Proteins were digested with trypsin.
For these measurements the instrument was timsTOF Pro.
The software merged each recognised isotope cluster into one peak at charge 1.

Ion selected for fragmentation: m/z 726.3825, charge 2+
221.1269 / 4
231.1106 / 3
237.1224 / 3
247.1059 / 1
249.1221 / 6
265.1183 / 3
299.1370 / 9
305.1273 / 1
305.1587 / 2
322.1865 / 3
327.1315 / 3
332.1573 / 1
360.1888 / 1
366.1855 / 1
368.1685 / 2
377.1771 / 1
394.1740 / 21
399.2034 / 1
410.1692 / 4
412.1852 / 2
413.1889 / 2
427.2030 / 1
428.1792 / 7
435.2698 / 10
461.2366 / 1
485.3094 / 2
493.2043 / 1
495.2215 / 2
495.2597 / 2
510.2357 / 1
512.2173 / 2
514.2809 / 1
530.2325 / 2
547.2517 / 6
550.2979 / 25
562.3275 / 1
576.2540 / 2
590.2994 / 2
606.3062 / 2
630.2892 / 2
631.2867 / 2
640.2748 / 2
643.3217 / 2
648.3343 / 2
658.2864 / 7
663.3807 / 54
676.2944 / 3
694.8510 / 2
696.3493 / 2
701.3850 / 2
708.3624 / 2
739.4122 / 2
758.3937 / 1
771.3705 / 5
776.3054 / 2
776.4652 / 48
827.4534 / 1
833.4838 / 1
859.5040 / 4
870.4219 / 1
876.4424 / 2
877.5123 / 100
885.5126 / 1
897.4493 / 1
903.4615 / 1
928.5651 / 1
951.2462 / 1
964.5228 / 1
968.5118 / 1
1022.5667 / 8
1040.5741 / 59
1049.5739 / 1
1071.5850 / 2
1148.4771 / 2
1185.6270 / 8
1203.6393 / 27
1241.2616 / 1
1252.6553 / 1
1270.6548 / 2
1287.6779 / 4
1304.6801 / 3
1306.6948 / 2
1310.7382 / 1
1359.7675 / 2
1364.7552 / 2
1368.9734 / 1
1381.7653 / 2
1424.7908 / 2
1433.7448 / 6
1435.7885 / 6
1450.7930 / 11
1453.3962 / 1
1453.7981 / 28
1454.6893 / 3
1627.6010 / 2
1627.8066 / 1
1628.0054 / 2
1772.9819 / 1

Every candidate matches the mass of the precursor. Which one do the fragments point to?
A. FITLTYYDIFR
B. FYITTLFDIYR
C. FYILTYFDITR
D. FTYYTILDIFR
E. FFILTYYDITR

D
Series b and y, matched ions: 6 for A, 2 for B, 1 for C, 12 for D and 1 for E.

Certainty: 0.99
Labelled peaks: [(877.5123, "y7"), (1040.5741, "y8"), (663.3807, "y5"), (776.4652, "y6"), (1203.6393, "y9"), (550.2979, "y4"), (394.1740, "b3-H2O"), (435.2698, "y3"), (299.1370, "internal YY-CO"), (1022.5667, "y8-H2O"), (1185.6270, "y9-H2O"), (658.2864, "b5-H2O"), (428.1792, "internal TYY"), (249.1221, "b2"), (771.3705, "b6-H2O"), (221.1269, "a2"), (859.5040, "y7-H2O"), (410.1692, "internal TYY-H2O"), (237.1224, "internal TY-CO"), (676.2944, "b5"), (1304.6801, "y10"), (231.1106, "b2-H2O"), (322.1865, "y2"), (327.1315, "internal YY"), (265.1183, "internal TY"), (305.1587, "y2-NH3"), (412.1852, "b3"), (247.1059, "internal TY-H2O")]